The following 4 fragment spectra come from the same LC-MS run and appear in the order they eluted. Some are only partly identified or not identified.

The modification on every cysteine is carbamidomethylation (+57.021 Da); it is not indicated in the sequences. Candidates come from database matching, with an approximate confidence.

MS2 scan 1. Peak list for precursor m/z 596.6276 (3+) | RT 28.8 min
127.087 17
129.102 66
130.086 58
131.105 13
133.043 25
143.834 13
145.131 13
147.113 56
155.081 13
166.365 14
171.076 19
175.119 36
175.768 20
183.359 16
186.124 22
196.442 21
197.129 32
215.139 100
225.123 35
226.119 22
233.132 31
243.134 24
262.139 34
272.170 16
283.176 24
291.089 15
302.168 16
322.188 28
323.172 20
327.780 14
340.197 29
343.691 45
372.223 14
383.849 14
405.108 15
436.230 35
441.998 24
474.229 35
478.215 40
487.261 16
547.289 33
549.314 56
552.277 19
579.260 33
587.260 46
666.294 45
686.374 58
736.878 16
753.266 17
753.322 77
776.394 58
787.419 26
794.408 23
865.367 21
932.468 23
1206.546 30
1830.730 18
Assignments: nothing assigned
Best match: unidentified

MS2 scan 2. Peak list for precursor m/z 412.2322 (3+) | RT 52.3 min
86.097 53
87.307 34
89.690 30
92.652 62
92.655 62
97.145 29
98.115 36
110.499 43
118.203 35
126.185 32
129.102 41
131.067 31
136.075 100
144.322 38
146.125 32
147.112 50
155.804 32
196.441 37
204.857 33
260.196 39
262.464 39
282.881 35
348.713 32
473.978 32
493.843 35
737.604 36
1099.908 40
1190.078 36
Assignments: nothing assigned
Best match: unknown

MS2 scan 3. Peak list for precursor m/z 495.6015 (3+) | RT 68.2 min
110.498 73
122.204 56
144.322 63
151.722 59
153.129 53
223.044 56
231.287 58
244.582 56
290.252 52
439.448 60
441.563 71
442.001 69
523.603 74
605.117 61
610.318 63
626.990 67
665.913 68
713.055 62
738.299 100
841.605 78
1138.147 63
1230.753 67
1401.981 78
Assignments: nothing assigned
Best match: unknown

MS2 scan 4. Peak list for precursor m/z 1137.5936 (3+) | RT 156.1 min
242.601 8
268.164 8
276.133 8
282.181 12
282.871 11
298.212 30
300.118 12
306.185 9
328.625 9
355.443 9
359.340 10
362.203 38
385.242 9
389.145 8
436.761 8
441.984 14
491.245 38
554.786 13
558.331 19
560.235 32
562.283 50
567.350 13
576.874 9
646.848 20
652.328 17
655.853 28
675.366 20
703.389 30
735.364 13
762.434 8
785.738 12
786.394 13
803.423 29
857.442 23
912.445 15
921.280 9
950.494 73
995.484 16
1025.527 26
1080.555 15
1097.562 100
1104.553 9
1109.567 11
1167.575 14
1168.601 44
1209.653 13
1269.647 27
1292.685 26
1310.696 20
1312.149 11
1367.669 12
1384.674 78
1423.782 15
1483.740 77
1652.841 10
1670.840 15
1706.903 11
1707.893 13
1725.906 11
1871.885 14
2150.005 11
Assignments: nothing assigned
Best match: no peptide assigned

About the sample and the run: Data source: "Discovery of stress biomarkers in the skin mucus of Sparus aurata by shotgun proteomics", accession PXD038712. The sample comes from Sparus aurata. The sample: material: skin mucus; treatment: hypoxia. The sample was digested using trypsin. Measurements were performed with Q Exactive as the instrument.